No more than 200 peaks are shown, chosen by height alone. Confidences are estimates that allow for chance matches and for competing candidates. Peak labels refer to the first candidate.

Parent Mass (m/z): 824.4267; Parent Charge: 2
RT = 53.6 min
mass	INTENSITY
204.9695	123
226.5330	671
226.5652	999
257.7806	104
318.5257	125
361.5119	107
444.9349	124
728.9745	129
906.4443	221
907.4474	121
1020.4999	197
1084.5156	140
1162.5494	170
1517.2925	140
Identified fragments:
y8	906.4443
y8 iso1	907.4474
y9	1020.4999
y11	1162.5494
Suggested sequence: TSILAAANPVGSNYNR
Est. probability: 60%
Neutral mass: 1646.839 Da

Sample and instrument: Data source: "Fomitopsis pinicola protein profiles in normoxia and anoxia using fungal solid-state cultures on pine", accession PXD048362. Source organism: Fomitopsis pinicola. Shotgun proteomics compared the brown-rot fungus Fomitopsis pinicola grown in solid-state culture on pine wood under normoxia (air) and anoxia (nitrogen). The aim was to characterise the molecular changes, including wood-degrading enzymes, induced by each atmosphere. Proteolysis was carried out with trypsin. The mass spectrometer was Orbitrap Exploris 480.